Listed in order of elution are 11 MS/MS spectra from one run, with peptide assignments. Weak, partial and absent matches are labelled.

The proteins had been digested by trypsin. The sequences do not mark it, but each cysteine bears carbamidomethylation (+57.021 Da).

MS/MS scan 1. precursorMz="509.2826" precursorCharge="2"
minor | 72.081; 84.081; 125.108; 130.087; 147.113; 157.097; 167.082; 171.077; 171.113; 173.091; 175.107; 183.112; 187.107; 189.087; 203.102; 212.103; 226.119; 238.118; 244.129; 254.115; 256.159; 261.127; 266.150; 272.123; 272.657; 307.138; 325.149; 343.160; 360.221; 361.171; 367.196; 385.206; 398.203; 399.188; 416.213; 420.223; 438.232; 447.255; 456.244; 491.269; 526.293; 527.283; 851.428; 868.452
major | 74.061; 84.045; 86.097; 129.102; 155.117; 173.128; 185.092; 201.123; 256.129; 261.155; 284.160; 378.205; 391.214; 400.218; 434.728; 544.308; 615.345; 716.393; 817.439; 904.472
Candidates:
- LSTTAP[Oxidation]AVNK (tentative, 55%)
Peaks accounted for: 147.113 is y1 +K, 261.155 is y2 +N, 360.221 is y3 +V, 544.308 is y5 +P[Oxidation]A, 272.657 is y5(2+), 615.345 is y6 +A, 716.393 is y7 +T, 817.439 is y8 +T, 904.472 is y9 +S, 201.123 is b2 +LS, 129.102 is y1-H2O, 130.087 is y1-NH3, 244.129 is y2-NH3, 527.283 is y5-NH3, 400.218 is y8-H2O(2+), 183.112 is b2-H2O, 284.160 is b3-H2O, 385.206 is b4-H2O, 456.244 is b5-H2O, 173.128 is a2, 157.097 is internal AP[Oxidation]-CO, 171.077 is internal ST-H2O, 171.113 is internal AV, 173.091 is internal TA, 175.107 is internal TT-CO, 185.092 is internal AP[Oxidation], 189.087 is internal ST, 203.102 is internal TT, 256.129 is internal AP[Oxidation]A, 361.171 is internal STTA, 398.203 is internal P[Oxidation]AVN, 72.081 is imm(V), 74.061 is imm(T), 84.081 is imm(K-NH3), 86.097 is imm(L/I)

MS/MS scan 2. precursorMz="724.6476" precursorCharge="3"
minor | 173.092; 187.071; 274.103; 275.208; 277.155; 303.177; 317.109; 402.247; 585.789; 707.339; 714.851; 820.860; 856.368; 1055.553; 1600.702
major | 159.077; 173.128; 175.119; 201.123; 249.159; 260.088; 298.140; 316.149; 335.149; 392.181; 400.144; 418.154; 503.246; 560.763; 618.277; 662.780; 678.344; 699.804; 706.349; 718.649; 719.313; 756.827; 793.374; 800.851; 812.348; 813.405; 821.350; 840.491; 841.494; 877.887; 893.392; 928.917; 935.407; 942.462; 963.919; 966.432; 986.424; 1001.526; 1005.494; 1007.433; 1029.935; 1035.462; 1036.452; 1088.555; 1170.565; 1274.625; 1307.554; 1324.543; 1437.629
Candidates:
- TGSGDIENYN[Deamidated]DATQVRDCR (fairly confident, 90%)
Peaks accounted for: 175.119 is y1 +R, 335.149 is y2 +C, 1005.494 is y8, 503.246 is y8(2+), 560.763 is y9(2+) +D, 618.277 is y10(2+) +N[Deamidated], 699.804 is y11(2+) +Y, 756.827 is y12(2+) +N, 821.350 is y13(2+) +E, 877.887 is y14(2+) +I, 935.407 is y15(2+) +D, 963.919 is y16(2+) +G, 1007.433 is y17(2+) +S, 159.077 is b2 +TG, 418.154 is b5 +SGD, 812.348 is y13-H2O(2+), 400.144 is b5-H2O, 718.649 is prec-H2O(3+), 173.092 is internal AT, 187.071 is internal DA, 260.088 is internal SGD, 317.109 is internal GSGD

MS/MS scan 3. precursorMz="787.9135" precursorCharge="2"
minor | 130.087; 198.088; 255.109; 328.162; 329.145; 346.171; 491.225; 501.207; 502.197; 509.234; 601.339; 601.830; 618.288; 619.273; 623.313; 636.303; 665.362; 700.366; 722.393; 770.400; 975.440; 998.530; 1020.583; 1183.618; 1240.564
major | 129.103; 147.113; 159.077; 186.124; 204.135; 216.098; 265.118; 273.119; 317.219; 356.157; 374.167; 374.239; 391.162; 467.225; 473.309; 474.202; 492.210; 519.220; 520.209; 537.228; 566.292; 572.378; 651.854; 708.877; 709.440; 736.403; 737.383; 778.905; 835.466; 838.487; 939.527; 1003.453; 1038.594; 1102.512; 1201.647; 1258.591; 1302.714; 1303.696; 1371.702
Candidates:
- KNEITLCDAGVGIGK (tentative, 60%)
Peaks accounted for: 147.113 is y1 +K, 204.135 is y2 +G, 317.219 is y3 +I, 374.239 is y4 +G, 473.309 is y5 +V, 1102.512 is b10, 1371.702 is b13 +VGI, 129.103 is y1-H2O, 130.087 is y1-NH3, 186.124 is y2-H2O, 778.905 is prec-H2O(2+)

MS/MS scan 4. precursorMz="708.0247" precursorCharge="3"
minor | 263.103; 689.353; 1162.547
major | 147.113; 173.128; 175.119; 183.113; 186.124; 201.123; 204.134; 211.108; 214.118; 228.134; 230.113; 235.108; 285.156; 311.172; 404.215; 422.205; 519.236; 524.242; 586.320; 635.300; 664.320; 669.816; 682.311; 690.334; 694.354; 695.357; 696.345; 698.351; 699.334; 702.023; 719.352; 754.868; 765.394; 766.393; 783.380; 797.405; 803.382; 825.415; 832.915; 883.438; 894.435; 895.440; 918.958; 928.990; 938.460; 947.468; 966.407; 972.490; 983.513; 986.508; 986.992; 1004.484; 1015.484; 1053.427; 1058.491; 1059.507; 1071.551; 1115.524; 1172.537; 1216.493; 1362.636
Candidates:
- LNGATVGAVANRSEVYDAEGK as its M+1 isotope (confident, 99%)
Peaks accounted for: 147.113 is y1 +K, 204.134 is y2 +G, 404.215 is y4 +AE, 519.236 is y5 +D, 669.816 is y12(2+), 719.352 is y13(2+) +V, 754.868 is y14(2+) +A, 783.380 is y15(2+) +G, 832.915 is y16(2+) +V, 883.438 is y17(2+) +T, 918.958 is y18(2+) +A, 947.468 is y19(2+) +G, 1004.484 is y20(2+) +N, 228.134 is b2 +LN, 285.156 is b3 +G, 186.124 is y2-H2O, 938.460 is y19-H2O(2+), 211.108 is b2-NH3, 173.128 is internal TV-CO, 183.113 is internal TV-H2O, 201.123 is internal TV, 230.113 is internal GAT

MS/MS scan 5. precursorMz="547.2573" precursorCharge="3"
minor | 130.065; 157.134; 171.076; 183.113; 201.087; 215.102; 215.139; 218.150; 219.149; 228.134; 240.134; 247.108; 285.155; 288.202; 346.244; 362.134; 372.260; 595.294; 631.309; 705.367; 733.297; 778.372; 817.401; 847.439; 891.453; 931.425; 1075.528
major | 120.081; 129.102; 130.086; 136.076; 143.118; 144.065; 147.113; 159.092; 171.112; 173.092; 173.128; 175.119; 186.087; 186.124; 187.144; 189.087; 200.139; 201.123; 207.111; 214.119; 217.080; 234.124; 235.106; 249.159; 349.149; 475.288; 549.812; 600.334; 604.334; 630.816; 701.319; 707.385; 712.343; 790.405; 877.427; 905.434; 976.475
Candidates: none found

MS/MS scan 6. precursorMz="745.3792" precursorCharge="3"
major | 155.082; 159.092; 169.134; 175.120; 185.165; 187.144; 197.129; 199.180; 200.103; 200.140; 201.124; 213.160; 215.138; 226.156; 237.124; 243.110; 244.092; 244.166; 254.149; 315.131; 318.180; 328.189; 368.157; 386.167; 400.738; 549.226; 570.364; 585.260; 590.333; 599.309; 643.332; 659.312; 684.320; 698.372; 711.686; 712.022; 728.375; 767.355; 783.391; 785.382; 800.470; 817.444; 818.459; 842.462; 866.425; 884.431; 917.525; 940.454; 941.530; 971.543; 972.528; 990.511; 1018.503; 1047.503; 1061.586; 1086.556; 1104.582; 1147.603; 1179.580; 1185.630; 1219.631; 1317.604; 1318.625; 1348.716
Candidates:
- VPGVSEDVTYVDGNPLWEKK as its M+2 isotope (confident, 99%)
Peaks accounted for: 590.333 is y4, 800.470 is y6 +PL, 400.738 is y6(2+), 971.543 is y8 +GN, 1086.556 is y9 +D, 1185.630 is y10 +V, 1348.716 is y11 +Y, 940.454 is y16(2+), 1018.503 is y18(2+) +GV, 711.686 is y19(3+) +P, 197.129 is b2 +VP, 254.149 is b3 +G, 684.320 is b7, 783.391 is b8 +V, 884.431 is b9 +T, 1047.503 is b10 +Y, 1318.625 is b13 +VDG, 866.425 is b9-H2O, 169.134 is a2, 226.156 is a3, 386.167 is internal VDGN, 159.092 is imm(W), 712.022 is y19(3+) iso1

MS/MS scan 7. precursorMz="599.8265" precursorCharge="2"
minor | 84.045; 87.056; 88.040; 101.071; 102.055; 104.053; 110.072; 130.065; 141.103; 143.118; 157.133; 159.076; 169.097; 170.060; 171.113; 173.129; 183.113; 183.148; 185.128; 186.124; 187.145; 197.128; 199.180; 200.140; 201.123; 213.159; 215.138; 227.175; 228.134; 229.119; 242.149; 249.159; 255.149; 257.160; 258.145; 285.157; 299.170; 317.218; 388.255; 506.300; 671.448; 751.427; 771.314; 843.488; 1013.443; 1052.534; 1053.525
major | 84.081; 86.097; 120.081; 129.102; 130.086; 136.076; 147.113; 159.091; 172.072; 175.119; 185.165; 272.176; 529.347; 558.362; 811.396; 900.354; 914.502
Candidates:
- NGIYIIDLQK plus a sodium ion in place of a proton (+21.982 Da), site not determined (fairly confident, 90%)
Peaks accounted for: 147.113 is y1 +K, 388.255 is y3 +LQ, 751.427 is y6 +IID[Cation:Na], 914.502 is y7 +Y, 172.072 is b2 +NG, 285.157 is b3 +I, 811.396 is b7, 1052.534 is b9 +LQ, 129.102 is y1-H2O, 130.086 is y1-NH3, 258.145 is y2-NH3, 87.056 is a1, 257.160 is a3, 143.118 is internal GI-CO, 171.113 is internal GI, 199.180 is internal II-CO, 227.175 is internal II, 242.149 is internal LQ, 84.045 is imm(Q-NH3), 84.081 is imm(K-NH3), 86.097 is imm(L/I), 101.071 is imm(Q), 136.076 is imm(Y)

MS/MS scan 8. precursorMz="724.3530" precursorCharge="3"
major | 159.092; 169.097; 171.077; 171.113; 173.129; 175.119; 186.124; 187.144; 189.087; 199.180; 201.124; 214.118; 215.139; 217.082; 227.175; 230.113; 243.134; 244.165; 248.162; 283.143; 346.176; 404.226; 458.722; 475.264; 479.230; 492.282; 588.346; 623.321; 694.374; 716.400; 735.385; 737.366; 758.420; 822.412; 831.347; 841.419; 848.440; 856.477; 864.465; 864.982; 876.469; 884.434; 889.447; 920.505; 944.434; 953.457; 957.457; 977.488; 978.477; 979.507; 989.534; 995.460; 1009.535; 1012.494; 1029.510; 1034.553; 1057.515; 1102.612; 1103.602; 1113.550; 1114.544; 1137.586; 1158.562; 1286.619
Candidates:
- MKDLN[Deamidated]AASLEAAMSM[Oxidation]IAGTAR as its M+2 isotope (leaning, 75%)
- MKDLNAASLEAAMSM[Oxidation]IAGTAR as its M+3 isotope (doubtful, 5%)
- MKDLNAASIEAAMSM[Oxidation]IAGTAR as its M+3 isotope (doubtful, 5%)
Peaks accounted for (best match): 175.119 is y1 +R, 404.226 is y4 +GTA, 475.264 is y5 +A, 588.346 is y6 +I, 735.385 is y7 +M[Oxidation], 822.412 is y8 +S, 953.457 is y9 +M, 758.420 is y8-CH4SO

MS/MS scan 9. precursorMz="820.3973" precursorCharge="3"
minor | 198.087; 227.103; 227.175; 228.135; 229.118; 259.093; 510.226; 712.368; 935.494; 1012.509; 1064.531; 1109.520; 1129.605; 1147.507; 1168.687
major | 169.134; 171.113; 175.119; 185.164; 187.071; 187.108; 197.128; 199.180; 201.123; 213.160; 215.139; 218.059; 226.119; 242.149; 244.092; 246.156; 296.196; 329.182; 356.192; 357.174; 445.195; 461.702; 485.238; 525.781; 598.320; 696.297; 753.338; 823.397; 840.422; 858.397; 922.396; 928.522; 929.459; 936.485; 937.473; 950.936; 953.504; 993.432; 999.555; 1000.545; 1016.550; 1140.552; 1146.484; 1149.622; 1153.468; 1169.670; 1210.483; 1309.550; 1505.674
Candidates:
- DAGLQINQLPVVGCAPEWM[Oxidation]SEK as its M+1 isotope (confident, 98%)
Peaks accounted for: 510.226 is y4, 696.297 is y5 +W, 922.396 is y7 +PE, 461.702 is y7(2+), 993.432 is y8 +A, 1153.468 is y9 +C, 1210.483 is y10 +G, 1309.550 is y11 +V, 1505.674 is y13 +PV, 753.338 is y13(2+), 187.071 is b2 +DA, 244.092 is b3 +G, 357.174 is b4 +L, 485.238 is b5 +Q, 598.320 is b6 +I, 712.368 is b7 +N, 840.422 is b8 +Q, 953.504 is b9 +L, 1149.622 is b11 +PV, 858.397 is y7-CH4SO, 1146.484 is y10-CH4SO, 823.397 is b8-NH3, 935.494 is b9-H2O, 936.485 is b9-NH3, 329.182 is a4, 169.134 is internal PV-CO, 171.113 is internal GL, 197.128 is internal PV, 218.059 is internal GC, 227.103 is internal PE, 228.135 is internal IN, 242.149 is internal LQ, 296.196 is internal PVV, 356.192 is internal QIN

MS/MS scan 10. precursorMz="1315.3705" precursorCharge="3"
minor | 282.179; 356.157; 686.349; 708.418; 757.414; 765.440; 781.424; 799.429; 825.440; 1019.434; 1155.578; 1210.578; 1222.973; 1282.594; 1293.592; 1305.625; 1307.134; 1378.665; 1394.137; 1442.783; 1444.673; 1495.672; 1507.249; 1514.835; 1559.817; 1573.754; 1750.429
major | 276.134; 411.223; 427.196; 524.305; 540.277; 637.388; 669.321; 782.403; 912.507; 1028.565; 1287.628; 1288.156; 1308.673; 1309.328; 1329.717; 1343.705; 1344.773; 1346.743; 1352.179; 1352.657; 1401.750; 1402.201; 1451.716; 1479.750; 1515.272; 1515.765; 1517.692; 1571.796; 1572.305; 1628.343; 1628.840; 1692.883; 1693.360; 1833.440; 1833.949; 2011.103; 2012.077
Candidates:
- QFPALELIAGVVEGN[Deamidated]YNDQAGIQALSTIPSREELLGK as its M+2 isotope (tentative, 45%)
- QFPALELIAGVVEGNYN[Deamidated]DQAGIQALSTIPSREELLGK as its M+2 isotope (doubtful, 30%)
- QFPALELIAGVVEGNYNDQAGIQ[Deamidated]ALSTIPSREELLGK as its M+2 isotope (doubtful, 10%)
- QFPALELIAGVVEGNYNDQ[Deamidated]AGIQALSTIPSREELLGK as its M+2 isotope (doubtful, 5%)
Peaks accounted for (best match): 1028.565 is y9, 1329.717 is y12 +STI, 757.414 is y14(2+) +AL, 2011.103 is y19, 1288.156 is y24(2+), 1352.657 is y25(2+) +E, 1402.201 is y26(2+) +V, 1451.716 is y27(2+) +V, 1515.765 is y29(2+) +AG, 1572.305 is y30(2+) +I, 1628.840 is y31(2+) +L, 1693.360 is y32(2+) +E, 1833.949 is y35(2+) +PAL, 1222.973 is y35(3+), 276.134 is b2 +QF, 686.349 is b6, 799.429 is b7 +L, 912.507 is b8 +I, 1507.249 is y29-NH3(2+), 356.157 is b3-NH3, 427.196 is b4-NH3, 540.277 is b5-NH3, 669.321 is b6-NH3, 781.424 is b7-H2O, 782.403 is b7-NH3, 1308.673 is prec-H2O(3+), 282.179 is internal PAL, 411.223 is internal PALE, 524.305 is internal PALEL, 637.388 is internal PALELI

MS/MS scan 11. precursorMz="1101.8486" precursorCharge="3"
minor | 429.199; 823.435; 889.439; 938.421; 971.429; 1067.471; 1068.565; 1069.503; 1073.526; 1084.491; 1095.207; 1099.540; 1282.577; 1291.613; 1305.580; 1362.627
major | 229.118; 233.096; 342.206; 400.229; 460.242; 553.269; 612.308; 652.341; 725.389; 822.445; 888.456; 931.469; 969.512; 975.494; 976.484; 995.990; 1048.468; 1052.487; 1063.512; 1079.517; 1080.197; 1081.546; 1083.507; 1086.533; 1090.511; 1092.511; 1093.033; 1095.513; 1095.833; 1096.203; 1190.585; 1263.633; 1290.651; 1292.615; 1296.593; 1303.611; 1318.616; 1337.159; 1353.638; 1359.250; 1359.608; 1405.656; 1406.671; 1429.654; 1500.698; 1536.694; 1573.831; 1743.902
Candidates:
- ALEDPN[Deamidated]GPWGDKIMELMDTVDSYIPDPQR (tentative, 55%)
- ALEDPNGPWGDKIMELMDTVDSYIPDPQR as its M+1 isotope (doubtful, 35%)
The extra dalton could be deamidation or an isotope peak.
Peaks accounted for (best match): 400.229 is y3 +PQR, 612.308 is y5 +PD, 725.389 is y6 +I, 888.456 is y7 +Y, 975.494 is y8 +S, 1090.511 is y9 +D, 1405.656 is y12 +DTV, 1536.694 is y13 +M, 1303.611 is y22(2+), 429.199 is b4, 1429.654 is y25-NH3(2+), 1095.833 is prec-H2O(3+), 1406.671 is y12 iso1